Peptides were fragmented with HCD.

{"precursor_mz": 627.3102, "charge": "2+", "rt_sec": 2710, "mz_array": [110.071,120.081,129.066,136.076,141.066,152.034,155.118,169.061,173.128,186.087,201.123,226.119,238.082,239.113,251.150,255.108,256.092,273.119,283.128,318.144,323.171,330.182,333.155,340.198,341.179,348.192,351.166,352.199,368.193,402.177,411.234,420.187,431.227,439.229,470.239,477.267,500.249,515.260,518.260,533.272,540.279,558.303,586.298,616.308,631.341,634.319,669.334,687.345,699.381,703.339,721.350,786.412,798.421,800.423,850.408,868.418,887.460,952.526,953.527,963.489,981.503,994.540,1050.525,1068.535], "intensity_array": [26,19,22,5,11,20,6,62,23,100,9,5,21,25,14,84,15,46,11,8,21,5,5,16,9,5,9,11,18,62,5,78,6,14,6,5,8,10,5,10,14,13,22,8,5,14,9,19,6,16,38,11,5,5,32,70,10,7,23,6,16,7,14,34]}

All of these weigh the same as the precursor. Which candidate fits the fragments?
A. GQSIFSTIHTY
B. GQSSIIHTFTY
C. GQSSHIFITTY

Selected: A, GQSIFSTIHTY.

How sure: very strong, 99%
Interpreted peaks: 186.087: b2 | 255.108: b3-18 | 420.187: y3 | 868.418: y7 | 169.061: b2-17 | 402.177: y3-18 | 273.119: b3 | 721.350: b7 | 1068.535: y9 | 850.408: y7-18 | 110.071: imm H | 239.113: int. HT | 173.128: int. SI-28 | 120.081: imm F | 368.193: b4-18 | 703.339: b7-18 | 981.503: y8 | 256.092: b3-17 | 1050.525: y9-18 | 439.229: int. STIH | 634.319: y5 | 251.150: int. IH | 352.199: int. TIH | 283.128: y2 | 515.260: b5-18 | 533.272: b5 | 201.123: int. SI | 616.308: y5-18 | 963.489: y8-18 | 330.182: int. SIF-18 | 136.076: imm Y | 348.192: int. SIF